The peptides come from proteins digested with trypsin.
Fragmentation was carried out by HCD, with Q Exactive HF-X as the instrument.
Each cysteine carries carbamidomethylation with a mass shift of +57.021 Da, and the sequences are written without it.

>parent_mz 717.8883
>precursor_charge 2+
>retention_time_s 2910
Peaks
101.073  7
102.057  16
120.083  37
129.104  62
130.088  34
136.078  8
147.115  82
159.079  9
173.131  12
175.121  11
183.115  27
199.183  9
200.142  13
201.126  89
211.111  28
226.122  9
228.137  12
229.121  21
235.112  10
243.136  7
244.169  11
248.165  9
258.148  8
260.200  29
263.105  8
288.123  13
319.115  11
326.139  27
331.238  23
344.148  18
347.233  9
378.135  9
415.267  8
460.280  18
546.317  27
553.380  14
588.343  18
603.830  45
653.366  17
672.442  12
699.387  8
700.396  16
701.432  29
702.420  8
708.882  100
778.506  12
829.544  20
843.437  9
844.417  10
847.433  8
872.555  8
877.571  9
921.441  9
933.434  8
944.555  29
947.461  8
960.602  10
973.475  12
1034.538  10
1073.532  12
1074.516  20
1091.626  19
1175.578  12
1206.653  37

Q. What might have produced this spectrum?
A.
  EVDFDKLQEAIK (prob. 99%)

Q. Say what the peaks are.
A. 101.073 [imm. Q], 102.057 [a1], 120.083 [imm. F], 129.104 [y1-H2O], 130.088 [y1-NH3], 147.115 [y1], 201.126 [a2], 211.111 [b2-H2O], 229.121 [b2], 235.112 [DF-CO internal], 260.200 [y2], 263.105 [DF internal], 326.139 [b3-H2O], 331.238 [y3], 344.148 [b3], 378.135 [DFD internal], 415.267 [y7 2+], 460.280 [y4], 546.317 [y9 2+], 588.343 [y5], 603.830 [y10 2+], 653.366 [y11 2+], 701.432 [y6], 708.882 [prec-H2O 2+], 847.433 [b7], 944.555 [y8], 1091.626 [y9], 1175.578 [b10], 1206.653 [y10]

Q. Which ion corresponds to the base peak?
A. Identity of m/z 708.882: prec-H2O 2+ - the whole peptide after loss of water.